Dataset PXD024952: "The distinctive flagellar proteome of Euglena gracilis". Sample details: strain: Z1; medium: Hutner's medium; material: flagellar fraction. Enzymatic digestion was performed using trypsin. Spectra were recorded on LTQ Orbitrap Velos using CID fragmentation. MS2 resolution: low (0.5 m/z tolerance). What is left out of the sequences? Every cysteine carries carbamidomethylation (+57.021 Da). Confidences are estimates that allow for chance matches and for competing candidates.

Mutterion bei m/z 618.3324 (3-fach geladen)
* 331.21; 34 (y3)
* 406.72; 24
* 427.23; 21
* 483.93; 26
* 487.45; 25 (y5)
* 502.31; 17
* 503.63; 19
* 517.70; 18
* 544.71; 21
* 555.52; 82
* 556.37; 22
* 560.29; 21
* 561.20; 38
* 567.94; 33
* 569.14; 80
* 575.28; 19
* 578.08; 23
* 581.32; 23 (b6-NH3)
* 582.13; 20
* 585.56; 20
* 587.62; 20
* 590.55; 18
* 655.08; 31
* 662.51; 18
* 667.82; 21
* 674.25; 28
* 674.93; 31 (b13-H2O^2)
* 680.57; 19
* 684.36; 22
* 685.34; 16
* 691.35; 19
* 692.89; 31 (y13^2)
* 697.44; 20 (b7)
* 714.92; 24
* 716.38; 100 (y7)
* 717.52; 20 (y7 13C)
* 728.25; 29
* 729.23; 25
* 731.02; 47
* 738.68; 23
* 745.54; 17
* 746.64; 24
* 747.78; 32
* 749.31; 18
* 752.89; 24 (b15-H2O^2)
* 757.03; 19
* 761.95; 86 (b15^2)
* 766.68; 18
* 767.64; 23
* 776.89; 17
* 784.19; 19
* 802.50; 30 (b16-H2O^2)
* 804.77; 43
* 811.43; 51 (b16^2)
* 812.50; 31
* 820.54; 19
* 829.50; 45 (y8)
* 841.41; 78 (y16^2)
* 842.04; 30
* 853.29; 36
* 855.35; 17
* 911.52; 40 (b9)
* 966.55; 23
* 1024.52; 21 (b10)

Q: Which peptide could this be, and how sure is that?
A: GNPTVEVDVILDNGVVGR
Assignment confidence: 99%

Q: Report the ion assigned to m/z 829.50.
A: The m/z 829.50 peak is y8, meaning the last 8 residues (LDNGVVGR), charge 1+.

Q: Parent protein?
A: phosphopyruvate hydratase (eno29, Q9LEK6), residues 70 to 87.